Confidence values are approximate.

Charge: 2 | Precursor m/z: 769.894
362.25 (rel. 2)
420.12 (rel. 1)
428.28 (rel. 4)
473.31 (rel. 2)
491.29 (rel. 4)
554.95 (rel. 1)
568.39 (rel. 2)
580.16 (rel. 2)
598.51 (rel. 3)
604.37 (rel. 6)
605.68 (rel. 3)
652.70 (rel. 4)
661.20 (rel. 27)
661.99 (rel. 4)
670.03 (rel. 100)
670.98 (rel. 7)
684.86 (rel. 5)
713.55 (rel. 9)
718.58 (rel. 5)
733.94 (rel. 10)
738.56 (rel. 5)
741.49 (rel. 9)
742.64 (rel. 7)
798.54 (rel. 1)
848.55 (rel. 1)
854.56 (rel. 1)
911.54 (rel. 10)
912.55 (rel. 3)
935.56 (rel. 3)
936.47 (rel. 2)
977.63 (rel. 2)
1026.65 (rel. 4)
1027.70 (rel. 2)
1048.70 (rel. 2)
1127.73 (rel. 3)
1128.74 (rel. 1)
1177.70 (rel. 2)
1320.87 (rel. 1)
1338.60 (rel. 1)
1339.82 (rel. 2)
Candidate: LSPNTDGIHIENTK (prob. 0.99)
Mods: none
Elemental formula: C65H107N19O24
Explained intensity: 72%
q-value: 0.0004
Precursor neutral mass: 1537.773 Da
Assignments:
362.25 (rel. 2) <y3>
420.12 (rel. 1) <?>
428.28 (rel. 4) <?>
473.31 (rel. 2) <?>
491.29 (rel. 4) <y4>
554.95 (rel. 1) <?>
568.39 (rel. 2) <?>
580.16 (rel. 2) <?>
598.51 (rel. 3) <?>
604.37 (rel. 6) <y5>
605.68 (rel. 3) <?>
652.70 (rel. 4) <?>
661.20 (rel. 27) <y12-H2O++>
661.99 (rel. 4) <?>
670.03 (rel. 100) <y12++>
670.98 (rel. 7) <?>
684.86 (rel. 5) <?>
713.55 (rel. 9) <y13++>
718.58 (rel. 5) <?>
733.94 (rel. 10) <?>
738.56 (rel. 5) <?>
741.49 (rel. 9) <y6>
742.64 (rel. 7) <?>
798.54 (rel. 1) <b8>
848.55 (rel. 1) <?>
854.56 (rel. 1) <?>
911.54 (rel. 10) <y8>
912.55 (rel. 3) <y8 isotope>
935.56 (rel. 3) <b9>
936.47 (rel. 2) <b9 isotope>
977.63 (rel. 2) <?>
1026.65 (rel. 4) <y9>
1027.70 (rel. 2) <y9 isotope>
1048.70 (rel. 2) <b10>
1127.73 (rel. 3) <y10>
1128.74 (rel. 1) <y10 isotope>
1177.70 (rel. 2) <b11>
1320.87 (rel. 1) <?>
1338.60 (rel. 1) <?>
1339.82 (rel. 2) <?>

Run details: Biological source: Populus tremula x Populus alba. Sample conditions: strain: INRA 717-1B4; material: leaf; extract: chitin bead affinity pull-down, SDS-PAGE gel slice in-gel tryptic digest. Peptides were generated by digestion with trypsin. The experiment used LTQ Orbitrap Velos as its mass spectrometer. Fragment masses are of low resolution, good to about 0.5 m/z.